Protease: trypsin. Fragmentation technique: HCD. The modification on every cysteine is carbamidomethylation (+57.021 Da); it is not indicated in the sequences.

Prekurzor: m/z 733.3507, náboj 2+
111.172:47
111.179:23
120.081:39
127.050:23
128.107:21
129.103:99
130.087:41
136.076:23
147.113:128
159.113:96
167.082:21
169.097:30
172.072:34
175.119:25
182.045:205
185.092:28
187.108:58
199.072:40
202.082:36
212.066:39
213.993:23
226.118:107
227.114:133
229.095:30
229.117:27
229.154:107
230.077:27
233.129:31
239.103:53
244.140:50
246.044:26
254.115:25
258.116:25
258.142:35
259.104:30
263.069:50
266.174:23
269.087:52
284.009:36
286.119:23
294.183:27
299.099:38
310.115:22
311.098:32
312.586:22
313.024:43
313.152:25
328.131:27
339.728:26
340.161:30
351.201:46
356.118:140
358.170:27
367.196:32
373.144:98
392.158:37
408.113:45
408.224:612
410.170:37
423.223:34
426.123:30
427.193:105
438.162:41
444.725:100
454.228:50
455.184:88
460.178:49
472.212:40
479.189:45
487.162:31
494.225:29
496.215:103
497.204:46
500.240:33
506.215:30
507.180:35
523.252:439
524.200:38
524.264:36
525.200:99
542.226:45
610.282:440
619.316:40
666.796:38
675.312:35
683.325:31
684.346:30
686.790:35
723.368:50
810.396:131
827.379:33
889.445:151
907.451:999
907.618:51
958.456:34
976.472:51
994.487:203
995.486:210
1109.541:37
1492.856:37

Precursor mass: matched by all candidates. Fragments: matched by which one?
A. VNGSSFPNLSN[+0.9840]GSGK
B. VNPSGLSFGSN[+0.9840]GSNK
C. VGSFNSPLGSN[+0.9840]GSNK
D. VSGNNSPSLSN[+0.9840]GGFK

D - VSGNNSPSLSN[+0.9840]GGFK. Matched b and y ions by option: 2 for A, 1 for B, 1 for C and 14 for D.

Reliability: very high, 99%
Ion assignments: 907.45: y9, 408.22: y4, 610.28: y6, 523.25: y5, 995.49: y10 13C, 994.49: y10, 889.45: y9-H2O, 810.40: y8, 147.11: y1, 226.12: b3-H2O, 129.10: y1-H2O, 373.14: internal SGNN, 159.11: a2, 455.18: b5-NH3, 187.11: b2, 976.47: y10-H2O, 454.23: y9++, 723.37: y7, 351.20: y3, 542.23: b6-NH3, 130.09: y1-NH3, 472.21: b5, 120.08: imm(F), 202.08: internal NS, 675.31: y14-NH3++, 172.07: internal GN, 259.10: internal SGN, 169.10: b2-H2O, 340.16: b4-H2O, 229.10: internal NN, 185.09: internal SP, 294.18: y2, 358.17: b4, 230.08: internal N[+0.9840]GG, 167.08: internal SP-H2O